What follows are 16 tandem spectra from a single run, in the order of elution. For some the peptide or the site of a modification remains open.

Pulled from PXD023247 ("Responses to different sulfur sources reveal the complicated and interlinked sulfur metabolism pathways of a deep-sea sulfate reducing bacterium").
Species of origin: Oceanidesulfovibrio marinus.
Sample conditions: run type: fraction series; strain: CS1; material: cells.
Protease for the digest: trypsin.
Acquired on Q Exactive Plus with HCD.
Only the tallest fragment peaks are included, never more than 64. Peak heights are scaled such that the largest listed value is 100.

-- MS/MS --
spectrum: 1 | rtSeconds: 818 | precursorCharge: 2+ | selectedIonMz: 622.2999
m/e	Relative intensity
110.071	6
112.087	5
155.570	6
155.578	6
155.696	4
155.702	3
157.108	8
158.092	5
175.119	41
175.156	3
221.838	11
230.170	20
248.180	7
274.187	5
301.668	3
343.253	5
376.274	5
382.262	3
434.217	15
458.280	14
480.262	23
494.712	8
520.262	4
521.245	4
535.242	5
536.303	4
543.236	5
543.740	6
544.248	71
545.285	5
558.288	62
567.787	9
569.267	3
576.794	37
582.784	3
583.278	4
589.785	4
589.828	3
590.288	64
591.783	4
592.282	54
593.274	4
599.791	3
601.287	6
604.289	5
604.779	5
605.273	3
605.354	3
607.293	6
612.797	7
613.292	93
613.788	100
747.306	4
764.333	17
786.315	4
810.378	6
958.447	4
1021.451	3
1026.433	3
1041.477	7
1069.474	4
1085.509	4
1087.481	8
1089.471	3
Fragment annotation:
mz,ion
175.12,y1
274.19,y2
434.22,y3
764.33,y6
343.25,b1
480.26,b2
810.38,b5
1069.47,b7
157.11,y1-H2O
158.09,y1-NH3
747.31,y6-NH3
1041.48,a7
613.29,parent-H2O 2+
613.79,parent-NH3 2+
112.09,immonium R-NH3
230.17,intact tag
First choice: (+229.16)-IDNSEC(+57.02)VR and a sodium ion in place of a proton (+21.982 Da), position not fixed by the fragments
Match confidence: 90%

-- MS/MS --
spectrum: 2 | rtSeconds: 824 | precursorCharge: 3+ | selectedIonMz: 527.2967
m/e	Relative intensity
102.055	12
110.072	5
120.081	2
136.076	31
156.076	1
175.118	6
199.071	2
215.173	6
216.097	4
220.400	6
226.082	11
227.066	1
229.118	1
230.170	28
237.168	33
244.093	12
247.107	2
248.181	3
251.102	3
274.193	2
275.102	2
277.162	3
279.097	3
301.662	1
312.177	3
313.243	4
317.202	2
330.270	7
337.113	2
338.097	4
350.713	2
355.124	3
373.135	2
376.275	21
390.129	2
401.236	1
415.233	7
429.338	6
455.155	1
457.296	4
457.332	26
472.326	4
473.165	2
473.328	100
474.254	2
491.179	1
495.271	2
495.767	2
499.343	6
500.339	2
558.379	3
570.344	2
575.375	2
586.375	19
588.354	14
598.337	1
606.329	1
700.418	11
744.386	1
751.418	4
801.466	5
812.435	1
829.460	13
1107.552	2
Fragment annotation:
mz,ion
376.28,y1
473.33,y2
237.17,y2 2+
588.35,y3
751.42,y4
457.33,b2
586.38,b3
700.42,b4
350.71,b4 2+
829.46,b5
415.23,b5 2+
1107.55,b7
570.34,y3-H2O
812.44,b5-NH3
330.27,a1
429.34,a2
558.38,a3
801.47,a5
216.10,int. EN-CO
226.08,int. EN-H2O
229.12,int. VE
244.09,int. EN
251.10,int. YD-CO
279.10,int. YD
355.12,int. ENE-H2O
373.14,int. ENE
102.06,immonium E
136.08,immonium Y
230.17,intact tag
First choice: K(+229.16)VENEYDPK(+229.16)
Match confidence: 90%
Calculated monoisotopic mass: 1578.8659 Da
Mass error: +1.5 ppm
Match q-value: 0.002

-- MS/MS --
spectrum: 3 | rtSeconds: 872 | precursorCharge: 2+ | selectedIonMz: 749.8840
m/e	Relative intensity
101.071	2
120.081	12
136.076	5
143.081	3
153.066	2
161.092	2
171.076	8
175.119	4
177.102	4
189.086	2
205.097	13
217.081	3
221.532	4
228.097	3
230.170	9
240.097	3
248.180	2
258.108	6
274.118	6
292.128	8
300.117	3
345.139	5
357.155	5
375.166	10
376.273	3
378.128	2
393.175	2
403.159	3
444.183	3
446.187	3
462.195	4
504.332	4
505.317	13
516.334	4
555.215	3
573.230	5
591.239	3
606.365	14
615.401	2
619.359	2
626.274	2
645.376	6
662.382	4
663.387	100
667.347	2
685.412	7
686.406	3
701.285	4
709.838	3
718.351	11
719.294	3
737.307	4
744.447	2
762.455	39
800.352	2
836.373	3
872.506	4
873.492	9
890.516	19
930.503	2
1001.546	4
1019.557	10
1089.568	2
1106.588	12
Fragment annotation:
mz,ion
505.32,y2
606.37,y3
663.39,y4
762.46,y5
890.52,y6
1019.56,y7
1106.59,y8
205.10,b2
292.13,b3
393.18,b4
737.31,b7
836.37,b8
645.38,y4-H2O
744.45,y5-H2O
872.51,y6-H2O
873.49,y6-NH3
1001.55,y7-H2O
1089.57,y8-NH3
274.12,b3-H2O
375.17,b4-H2O
462.20,b5-H2O
591.24,b6-H2O
719.29,b7-H2O
667.35,b11-H2O 2+
177.10,a2
161.09,int. ST-CO
171.08,int. ST-H2O
189.09,int. ST
217.08,int. SE
240.10,int. EQ-H2O
258.11,int. EQ
345.14,int. SEQ
446.19,int. TSEQ
516.33,int. GTK(+229.16)
615.40,int. VGTK(+229.16)
101.07,immonium Q
120.08,immonium F
230.17,intact tag
First choice: FGSTSEQVGTK(+229.16)E
Match confidence: 99%
Calculated monoisotopic mass: 1497.7514 Da
Mass error: +1.4 ppm
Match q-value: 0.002

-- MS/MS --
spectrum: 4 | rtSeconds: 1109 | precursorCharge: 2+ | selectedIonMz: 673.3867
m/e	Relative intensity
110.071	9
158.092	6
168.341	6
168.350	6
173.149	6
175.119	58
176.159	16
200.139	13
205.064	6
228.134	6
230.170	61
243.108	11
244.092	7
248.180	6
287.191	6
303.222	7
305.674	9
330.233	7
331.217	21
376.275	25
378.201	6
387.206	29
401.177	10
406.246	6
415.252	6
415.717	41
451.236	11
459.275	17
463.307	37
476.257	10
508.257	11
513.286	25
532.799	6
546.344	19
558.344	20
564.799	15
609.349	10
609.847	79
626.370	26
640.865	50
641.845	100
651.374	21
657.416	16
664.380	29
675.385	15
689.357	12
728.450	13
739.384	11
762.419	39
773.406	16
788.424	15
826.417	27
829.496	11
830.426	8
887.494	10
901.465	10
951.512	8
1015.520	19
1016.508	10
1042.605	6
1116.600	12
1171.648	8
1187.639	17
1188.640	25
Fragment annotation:
mz,ion
175.12,y1
689.36,y6
788.42,y7
887.49,y8
331.22,b1
459.28,b2
558.34,b3
657.42,b4
728.45,b5
829.50,b6
1042.61,b8
1171.65,b9
158.09,y1-NH3
401.18,y3-NH3
303.22,a1
664.38,parent-H2O 2+
230.17,intact tag
First choice: (+229.16)-TQVVATVNER
Match confidence: 99%
Calculated monoisotopic mass: 1344.7564 Da
Mass error: +1.8 ppm
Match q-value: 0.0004

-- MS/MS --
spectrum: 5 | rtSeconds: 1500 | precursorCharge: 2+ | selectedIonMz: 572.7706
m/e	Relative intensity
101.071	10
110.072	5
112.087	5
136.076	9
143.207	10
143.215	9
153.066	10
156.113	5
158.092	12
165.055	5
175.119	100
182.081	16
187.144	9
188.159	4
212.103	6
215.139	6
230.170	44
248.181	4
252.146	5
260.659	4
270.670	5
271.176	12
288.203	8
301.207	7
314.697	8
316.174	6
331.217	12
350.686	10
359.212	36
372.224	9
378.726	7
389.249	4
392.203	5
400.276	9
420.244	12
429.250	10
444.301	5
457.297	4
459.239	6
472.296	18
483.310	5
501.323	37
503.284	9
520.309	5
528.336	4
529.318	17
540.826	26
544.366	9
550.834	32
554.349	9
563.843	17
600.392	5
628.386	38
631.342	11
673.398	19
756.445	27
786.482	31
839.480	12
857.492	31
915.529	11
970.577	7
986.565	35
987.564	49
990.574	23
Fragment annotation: nothing assigned
First choice: no peptide assigned

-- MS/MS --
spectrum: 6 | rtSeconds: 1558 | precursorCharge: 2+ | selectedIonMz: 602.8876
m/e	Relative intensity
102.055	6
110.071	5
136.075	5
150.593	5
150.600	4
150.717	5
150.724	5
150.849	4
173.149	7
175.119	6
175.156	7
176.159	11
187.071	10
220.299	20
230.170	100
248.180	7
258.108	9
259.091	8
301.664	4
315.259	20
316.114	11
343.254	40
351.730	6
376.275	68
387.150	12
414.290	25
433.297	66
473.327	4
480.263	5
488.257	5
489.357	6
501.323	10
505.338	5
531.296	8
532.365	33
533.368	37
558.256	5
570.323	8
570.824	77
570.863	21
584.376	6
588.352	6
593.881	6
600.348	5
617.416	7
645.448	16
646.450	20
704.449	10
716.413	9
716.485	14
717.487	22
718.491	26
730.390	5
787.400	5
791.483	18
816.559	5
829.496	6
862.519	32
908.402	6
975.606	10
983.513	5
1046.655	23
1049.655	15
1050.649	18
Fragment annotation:
mz,ion
376.28,y1
489.36,y2
617.42,y4
704.45,y5
791.48,y6
862.52,y7
343.25,b1
414.29,b2
501.32,b3
588.35,b4
716.41,b6
829.50,b7
315.26,a1
473.33,a3
593.88,parent-H2O 2+
230.17,intact tag
First choice: (+229.16)-IASSGALK(+229.16)
Match confidence: 99%
Calculated monoisotopic mass: 1203.7593 Da
Mass error: +1.1 ppm
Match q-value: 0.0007
Termini: one end was not made by the enzyme

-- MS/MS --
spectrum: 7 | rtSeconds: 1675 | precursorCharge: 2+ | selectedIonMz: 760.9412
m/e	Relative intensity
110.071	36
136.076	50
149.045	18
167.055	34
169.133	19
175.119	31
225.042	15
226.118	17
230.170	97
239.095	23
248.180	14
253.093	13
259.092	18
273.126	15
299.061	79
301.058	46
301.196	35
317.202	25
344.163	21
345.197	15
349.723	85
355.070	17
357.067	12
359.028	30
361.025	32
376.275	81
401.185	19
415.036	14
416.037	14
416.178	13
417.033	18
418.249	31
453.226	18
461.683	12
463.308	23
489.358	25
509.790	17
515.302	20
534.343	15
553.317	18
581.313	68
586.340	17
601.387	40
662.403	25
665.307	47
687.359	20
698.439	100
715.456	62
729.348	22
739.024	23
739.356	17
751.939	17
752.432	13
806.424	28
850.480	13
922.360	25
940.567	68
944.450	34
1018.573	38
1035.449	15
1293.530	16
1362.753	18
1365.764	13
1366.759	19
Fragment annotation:
mz,ion
376.28,y1
489.36,y2
715.46,y4
940.57,y6
317.20,b1
418.25,b2
581.31,b3
806.42,b5
553.32,a3
751.94,parent-H2O 2+
752.43,parent-NH3 2+
136.08,immonium Y
230.17,intact tag
First choice: (+229.16)-STYPQPELK(+229.16)
Match confidence: 98%
Calculated monoisotopic mass: 1519.8652 Da
Mass error: +1.7 ppm
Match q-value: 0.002
Termini: one end was not made by the enzyme

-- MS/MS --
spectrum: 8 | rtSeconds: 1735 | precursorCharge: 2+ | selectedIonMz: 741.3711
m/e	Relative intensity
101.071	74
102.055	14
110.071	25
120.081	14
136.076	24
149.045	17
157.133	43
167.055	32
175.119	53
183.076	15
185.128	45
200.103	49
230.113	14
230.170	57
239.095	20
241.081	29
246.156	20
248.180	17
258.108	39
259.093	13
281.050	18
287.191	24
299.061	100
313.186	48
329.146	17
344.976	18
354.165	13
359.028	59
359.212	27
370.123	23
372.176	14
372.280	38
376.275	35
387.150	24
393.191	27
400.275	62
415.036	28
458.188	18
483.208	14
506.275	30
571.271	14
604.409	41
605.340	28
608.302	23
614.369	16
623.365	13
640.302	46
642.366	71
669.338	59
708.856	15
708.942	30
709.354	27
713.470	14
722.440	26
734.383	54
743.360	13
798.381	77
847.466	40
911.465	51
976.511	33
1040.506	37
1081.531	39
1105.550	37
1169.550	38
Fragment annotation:
mz,ion
175.12,y1
246.16,y2
393.19,y3
506.28,y4
669.34,y5
798.38,y6
911.47,y7
1040.51,y8
1169.55,y9
185.13,b2
313.19,b3
571.27,b5
605.34,y5-CH4SO
734.38,y6-CH4SO
847.47,y7-CH4SO
976.51,y8-CH4SO
1105.55,y9-CH4SO
640.30,y10-H2O 2+
157.13,a2
329.15,int. AQE
354.17,int. EEI-H2O
372.18,int. EEI
387.15,int. QEE
458.19,int. AQEE
101.07,immonium Q
102.06,immonium E
136.08,immonium Y
First choice: IAQEEIEYLM(+15.99)AR
Match confidence: 99%
Calculated monoisotopic mass: 1480.7232 Da
Mass error: +3.0 ppm
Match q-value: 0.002

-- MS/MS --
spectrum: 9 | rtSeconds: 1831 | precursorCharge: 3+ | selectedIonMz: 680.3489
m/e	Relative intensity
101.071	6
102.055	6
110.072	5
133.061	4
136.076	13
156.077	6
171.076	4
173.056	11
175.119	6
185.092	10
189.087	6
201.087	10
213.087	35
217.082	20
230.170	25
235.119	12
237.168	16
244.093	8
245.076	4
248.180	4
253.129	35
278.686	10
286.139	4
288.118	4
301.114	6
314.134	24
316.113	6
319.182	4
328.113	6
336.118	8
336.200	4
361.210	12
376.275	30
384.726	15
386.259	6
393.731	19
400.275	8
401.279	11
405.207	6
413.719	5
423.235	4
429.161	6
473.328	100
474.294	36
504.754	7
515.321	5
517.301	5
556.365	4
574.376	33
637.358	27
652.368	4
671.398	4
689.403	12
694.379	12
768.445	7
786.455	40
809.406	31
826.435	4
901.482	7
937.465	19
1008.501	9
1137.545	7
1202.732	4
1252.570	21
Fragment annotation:
mz,ion
376.28,y1
473.33,y2
237.17,y2 2+
574.38,y3
689.40,y4
786.46,y5
393.73,y5 2+
901.48,y6
361.21,b1
474.29,b2
637.36,b3
694.38,b4
809.41,b5
937.47,b6
1008.50,b7
1137.55,b8
1252.57,b9
556.37,y3-H2O
278.69,y3-H2O 2+
671.40,y4-H2O
336.20,y4-H2O 2+
768.45,y5-H2O
384.73,y5-H2O 2+
173.06,int. GD
185.09,int. DP-CO
189.09,int. DT-CO
201.09,int. AE
213.09,int. DP
217.08,int. DT
244.09,int. DQ
245.08,int. ED
301.11,int. GDQ
314.13,int. PDT
316.11,int. AED
328.11,int. DPD
336.12,int. YGD
429.16,int. DPDT
101.07,immonium Q
102.06,immonium E
136.08,immonium Y
230.17,intact tag
First choice: (+229.16)-MIYGDQAEDPDTPK(+229.16) via the M+1 peak
Match confidence: 99%
Calculated monoisotopic mass: 2037.0131 Da
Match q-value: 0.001

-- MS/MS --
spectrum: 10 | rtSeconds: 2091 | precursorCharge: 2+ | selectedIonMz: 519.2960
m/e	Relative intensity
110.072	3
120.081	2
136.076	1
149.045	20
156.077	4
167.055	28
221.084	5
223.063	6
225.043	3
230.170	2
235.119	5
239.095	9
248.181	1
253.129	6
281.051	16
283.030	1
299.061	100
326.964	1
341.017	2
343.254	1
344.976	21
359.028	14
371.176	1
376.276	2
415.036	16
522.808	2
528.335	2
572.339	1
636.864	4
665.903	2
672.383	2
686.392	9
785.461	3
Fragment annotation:
mz,ion
156.08,y1
253.13,y2
343.25,b1
686.39,b4
785.46,b5
235.12,y2-H2O
110.07,immonium H
230.17,intact tag
First choice: (+229.16)-ILDDVPH
Match confidence: 60%

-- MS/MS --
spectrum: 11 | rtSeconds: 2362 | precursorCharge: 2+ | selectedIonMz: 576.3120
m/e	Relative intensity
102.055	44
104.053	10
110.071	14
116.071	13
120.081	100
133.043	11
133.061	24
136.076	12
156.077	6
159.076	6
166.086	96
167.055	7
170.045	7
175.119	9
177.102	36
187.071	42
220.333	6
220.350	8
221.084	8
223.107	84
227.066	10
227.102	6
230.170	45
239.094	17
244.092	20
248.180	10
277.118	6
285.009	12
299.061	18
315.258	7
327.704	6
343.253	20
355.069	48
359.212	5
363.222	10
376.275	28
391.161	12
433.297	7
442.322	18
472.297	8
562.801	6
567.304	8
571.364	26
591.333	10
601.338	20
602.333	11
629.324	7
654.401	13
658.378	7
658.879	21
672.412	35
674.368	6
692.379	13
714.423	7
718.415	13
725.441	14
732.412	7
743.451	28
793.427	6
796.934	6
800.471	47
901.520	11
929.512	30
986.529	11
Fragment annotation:
mz,ion
166.09,y1
223.11,y2
343.25,b1
442.32,b2
571.36,b3
672.41,b4
743.45,b5
800.47,b6
929.51,b7
986.53,b8
391.16,y4-H2O
654.40,b4-H2O
725.44,b5-H2O
315.26,a1
901.52,a7
567.30,parent-H2O 2+
159.08,int. GE-CO
187.07,int. GE
244.09,int. GEG
102.06,immonium E
120.08,immonium F
230.17,intact tag
First choice: (+229.16)-IVETAGEGF
Match confidence: 99%
Calculated monoisotopic mass: 1150.6073 Da
Mass error: +1.9 ppm
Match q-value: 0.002
Termini: one end was not made by the enzyme

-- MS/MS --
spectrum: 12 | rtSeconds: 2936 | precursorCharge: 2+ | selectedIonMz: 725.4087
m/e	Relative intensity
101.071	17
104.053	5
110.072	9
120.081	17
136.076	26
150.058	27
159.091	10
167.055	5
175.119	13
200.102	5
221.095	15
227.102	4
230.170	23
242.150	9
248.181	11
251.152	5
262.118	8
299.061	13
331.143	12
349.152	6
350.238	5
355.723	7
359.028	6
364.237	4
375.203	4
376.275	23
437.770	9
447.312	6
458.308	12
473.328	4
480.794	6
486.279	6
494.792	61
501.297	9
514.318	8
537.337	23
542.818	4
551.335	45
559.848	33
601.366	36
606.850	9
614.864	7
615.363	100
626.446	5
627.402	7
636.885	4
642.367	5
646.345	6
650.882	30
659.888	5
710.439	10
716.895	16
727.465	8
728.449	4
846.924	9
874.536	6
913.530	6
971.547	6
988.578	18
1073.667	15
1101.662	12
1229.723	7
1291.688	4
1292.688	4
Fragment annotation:
mz,ion
150.06,y1
221.10,y2
349.15,y3
501.30,b2
727.47,b4
874.54,b5
437.77,b5 2+
988.58,b6
494.79,b6 2+
1101.66,b7
551.34,b7 2+
1229.72,b8
615.36,b8 2+
650.88,b9 2+
331.14,y3-H2O
710.44,b4-NH3
971.55,b6-NH3
486.28,b6-NH3 2+
542.82,b7-NH3 2+
606.85,b8-NH3 2+
642.37,b9-NH3 2+
1073.67,a7
716.90,parent-NH3 2+
200.10,int. QA
242.15,int. LQ
262.12,int. FN
375.20,int. IFN
101.07,immonium Q
104.05,immonium M
120.08,immonium F
230.17,intact tag
First choice: (+229.16)-RDIIFNLQAM
Match confidence: 99%
Calculated monoisotopic mass: 1448.8013 Da
Mass error: +1.1 ppm
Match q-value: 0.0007
Termini: one end was not made by the enzyme

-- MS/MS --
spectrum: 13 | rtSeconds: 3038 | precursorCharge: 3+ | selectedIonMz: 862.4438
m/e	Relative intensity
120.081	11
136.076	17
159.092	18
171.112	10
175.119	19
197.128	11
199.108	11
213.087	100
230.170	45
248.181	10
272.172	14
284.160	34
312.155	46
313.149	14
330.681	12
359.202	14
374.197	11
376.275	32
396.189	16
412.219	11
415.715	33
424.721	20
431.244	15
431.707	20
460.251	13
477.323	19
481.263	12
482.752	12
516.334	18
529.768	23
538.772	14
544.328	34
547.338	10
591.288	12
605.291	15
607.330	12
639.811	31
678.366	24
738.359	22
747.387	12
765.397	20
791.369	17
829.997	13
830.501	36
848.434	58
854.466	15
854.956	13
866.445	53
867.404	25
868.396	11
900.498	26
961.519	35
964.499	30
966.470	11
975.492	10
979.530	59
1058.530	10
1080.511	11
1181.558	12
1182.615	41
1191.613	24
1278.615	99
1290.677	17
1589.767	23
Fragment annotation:
mz,ion
175.12,y1
272.17,y2
359.20,y3
460.25,y4
591.29,y5
738.36,y6
867.40,y7
966.47,y8
1080.51,y9
1181.56,y10
1278.62,y11
639.81,y11 2+
607.33,b3
678.37,b4
765.40,b5
866.45,b6
979.53,b7
747.39,b5-H2O
848.43,b6-H2O
961.52,b7-H2O
312.16,int. DVP
313.15,int. PTN
412.22,int. VPTN
120.08,immonium F
230.17,intact tag
First choice: (+229.16)-EFTASTLP(+15.99)DVPTNVEFMTSPR via the M+1 peak
Match confidence: 80%
Other candidates: (+229.16)-EFTASTLPDVP(+15.99)TNVEFMTSPR via the M+1 peak, probability 10%
Positional isomers that this scan does not fully resolve.

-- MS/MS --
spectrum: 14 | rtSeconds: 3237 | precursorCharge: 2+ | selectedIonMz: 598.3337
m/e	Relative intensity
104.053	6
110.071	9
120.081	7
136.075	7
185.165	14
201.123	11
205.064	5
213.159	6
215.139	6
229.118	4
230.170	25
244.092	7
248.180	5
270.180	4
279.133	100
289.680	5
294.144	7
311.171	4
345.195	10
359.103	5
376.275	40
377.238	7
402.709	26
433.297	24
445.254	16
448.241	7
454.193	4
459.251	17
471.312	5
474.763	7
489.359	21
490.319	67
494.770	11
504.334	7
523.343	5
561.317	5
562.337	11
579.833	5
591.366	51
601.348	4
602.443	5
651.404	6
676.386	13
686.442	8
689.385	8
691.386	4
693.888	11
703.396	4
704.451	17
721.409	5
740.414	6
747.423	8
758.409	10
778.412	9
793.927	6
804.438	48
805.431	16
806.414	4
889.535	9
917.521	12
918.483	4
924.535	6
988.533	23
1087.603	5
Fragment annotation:
mz,ion
279.13,y2
377.24,b1
490.32,b2
676.39,b4
747.42,b5
804.44,b6
917.52,b7
889.54,a7
244.09,int. DAG
120.08,immonium F
136.08,immonium Y
230.17,intact tag
First choice: (+229.16)-FLADAGIPY
Match confidence: 98%
Calculated monoisotopic mass: 1194.6488 Da
Mass error: +3.4 ppm
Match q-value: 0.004
Termini: one end was not made by the enzyme

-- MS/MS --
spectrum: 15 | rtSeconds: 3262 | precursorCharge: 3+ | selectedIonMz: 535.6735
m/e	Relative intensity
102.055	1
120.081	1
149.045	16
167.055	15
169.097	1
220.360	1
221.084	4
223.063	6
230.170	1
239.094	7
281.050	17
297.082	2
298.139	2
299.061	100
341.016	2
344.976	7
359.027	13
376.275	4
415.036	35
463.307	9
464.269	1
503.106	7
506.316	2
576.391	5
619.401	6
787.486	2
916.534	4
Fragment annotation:
mz,ion
376.28,y1
463.31,y2
576.39,y3
506.32,b2
619.40,b3
787.49,b5
916.53,b6
102.06,immonium E
230.17,intact tag
First choice: (+229.16)-IYIPAEILSK(+229.16)
Match confidence: 90%
Calculated monoisotopic mass: 1603.9955 Da
Mass error: +2.0 ppm
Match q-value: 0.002

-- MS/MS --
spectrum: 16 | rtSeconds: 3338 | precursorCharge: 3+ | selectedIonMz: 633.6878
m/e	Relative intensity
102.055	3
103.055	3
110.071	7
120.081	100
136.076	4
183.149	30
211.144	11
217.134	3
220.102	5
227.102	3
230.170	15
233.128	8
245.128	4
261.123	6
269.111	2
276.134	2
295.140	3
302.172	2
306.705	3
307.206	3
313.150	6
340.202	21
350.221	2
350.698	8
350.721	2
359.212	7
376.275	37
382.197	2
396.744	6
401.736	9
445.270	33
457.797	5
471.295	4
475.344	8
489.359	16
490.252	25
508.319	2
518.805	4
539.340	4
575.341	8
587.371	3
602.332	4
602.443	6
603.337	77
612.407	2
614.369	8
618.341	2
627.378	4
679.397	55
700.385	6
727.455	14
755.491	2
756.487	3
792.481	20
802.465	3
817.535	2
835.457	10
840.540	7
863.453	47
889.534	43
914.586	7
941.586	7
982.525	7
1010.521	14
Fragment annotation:
mz,ion
376.28,y1
539.34,y2
679.40,y4
340.20,y4 2+
792.48,y5
396.74,y5 2+
889.53,y6
445.27,y6 2+
518.81,y7 2+
359.21,b1
490.25,b2
603.34,b3
700.39,b4
863.45,b5
1010.52,b6
575.34,a3
835.46,a5
982.53,a6
183.15,int. IP-CO
211.14,int. IP
217.13,int. FP-CO
233.13,int. PY-CO
245.13,int. FP
261.12,int. PY
102.06,immonium E
120.08,immonium F
136.08,immonium Y
230.17,intact tag
First choice: (+229.16)-EMIPYFPLGT(-18.01)YK(+229.16)
Match confidence: 90%
Calculated monoisotopic mass: 1898.0418 Da
Mass error: -0.1 ppm
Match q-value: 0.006